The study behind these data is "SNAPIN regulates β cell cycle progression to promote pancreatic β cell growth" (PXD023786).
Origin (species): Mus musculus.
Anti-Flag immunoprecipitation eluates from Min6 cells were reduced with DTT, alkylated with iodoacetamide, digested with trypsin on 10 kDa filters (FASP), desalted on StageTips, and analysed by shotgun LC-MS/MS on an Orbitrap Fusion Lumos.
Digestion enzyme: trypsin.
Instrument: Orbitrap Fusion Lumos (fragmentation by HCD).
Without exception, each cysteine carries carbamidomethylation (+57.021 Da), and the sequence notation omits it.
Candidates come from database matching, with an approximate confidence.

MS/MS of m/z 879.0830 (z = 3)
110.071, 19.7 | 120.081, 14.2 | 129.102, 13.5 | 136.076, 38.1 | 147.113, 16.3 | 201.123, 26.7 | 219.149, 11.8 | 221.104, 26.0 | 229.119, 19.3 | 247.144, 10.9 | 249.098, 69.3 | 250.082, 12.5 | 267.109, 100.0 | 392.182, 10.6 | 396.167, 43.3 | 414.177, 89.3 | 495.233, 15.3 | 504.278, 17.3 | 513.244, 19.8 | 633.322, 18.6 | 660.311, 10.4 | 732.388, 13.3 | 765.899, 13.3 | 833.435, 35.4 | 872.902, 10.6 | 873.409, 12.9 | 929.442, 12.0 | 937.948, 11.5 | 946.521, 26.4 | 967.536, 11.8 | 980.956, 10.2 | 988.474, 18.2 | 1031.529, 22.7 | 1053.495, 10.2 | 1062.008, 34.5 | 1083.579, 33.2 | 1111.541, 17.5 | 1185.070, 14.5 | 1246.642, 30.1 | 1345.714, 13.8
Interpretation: EHFVFTDNDGQVYHLTVEGNSVK, almost certain
Protein match: WD repeat-containing protein 11 (Wdr11, Q8K1X1) | Stretches of unproven order: E1-H2, D7-D9, G10-Q11, G19-V22
Explained peaks:
267.11  b(2)
414.18  b(3)
249.10  b(2)-18
396.17  b(3)-18
136.08  immonium Y
833.44  y(8)
1062.01  y(19)(2+)
1083.58  y(10)
1246.64  y(11)
201.12  int. TV
946.52  y(9)
513.24  b(4)
110.07  immonium H
229.12  int. VE
633.32  y(6)
988.47  y(18)(2+)
1111.54  y(20)(2+)
504.28  y(5)
147.11  y(1)
495.23  b(4)-18
1185.07  y(21)(2+)
120.08  immonium F
1345.71  y(12)
129.10  y(1)-18
732.39  y(7)
765.90  y(14)(2+)
873.41  prec-17(3+)
929.44  y(17)-17(2+)
219.15  int. FV-28
937.95  y(17)(2+)
247.14  int. FV
660.31  b(5)
1053.50  y(19)-17(2+)